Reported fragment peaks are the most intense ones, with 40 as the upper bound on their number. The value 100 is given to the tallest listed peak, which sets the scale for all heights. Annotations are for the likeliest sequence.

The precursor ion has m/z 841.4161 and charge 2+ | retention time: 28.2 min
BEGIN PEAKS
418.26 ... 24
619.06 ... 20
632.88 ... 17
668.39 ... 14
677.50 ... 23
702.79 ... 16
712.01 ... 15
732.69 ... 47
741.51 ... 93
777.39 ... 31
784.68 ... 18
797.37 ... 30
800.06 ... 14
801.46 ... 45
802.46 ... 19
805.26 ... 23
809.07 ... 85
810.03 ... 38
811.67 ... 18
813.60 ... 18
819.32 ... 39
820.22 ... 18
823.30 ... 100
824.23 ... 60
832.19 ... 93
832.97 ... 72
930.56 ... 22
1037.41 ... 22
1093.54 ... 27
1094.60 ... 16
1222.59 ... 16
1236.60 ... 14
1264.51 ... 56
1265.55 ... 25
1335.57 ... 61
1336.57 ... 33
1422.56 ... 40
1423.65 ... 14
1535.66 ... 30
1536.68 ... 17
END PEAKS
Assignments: 418.26 y4 | 801.46 y7 | 930.56 y8 | 1093.54 y9 | 1222.59 y10 | 677.50 y11^2 | 741.51 y12^2 | 1037.41 b8 | 1264.51 b10 | 632.88 b10^2 | 1335.57 b11 | 1422.56 b12 | 712.01 b12^2 | 1535.66 b13 | 668.39 b11^2 or y11-H2O^2 | 832.19 parent-H2O^2 | 802.46 y7 M+1 | 1094.60 y9 M+1 | 1265.55 b10 M+1 | 1336.57 b11 M+1 | 1423.65 b12 M+1 | 1536.68 b13 M+1
Ranked matches:
1. AEQMEYERQVASLK [very high]
PTMs: none; Formula: C71H116N20O25S; Monoisotopic mass: 1680.8141 Da; Precursor mass error: +2.1 ppm; Share of listed intensity explained: 52%; Bonds covered: 11 of 13; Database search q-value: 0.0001; Precursor neutral mass: 1680.818 Da

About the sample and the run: Run on Orbitrap Fusion ETD, fragmented with CID. Low-resolution MS/MS; allow 0.5 m/z on fragment masses. No biological sample was used; the peptides were synthesised.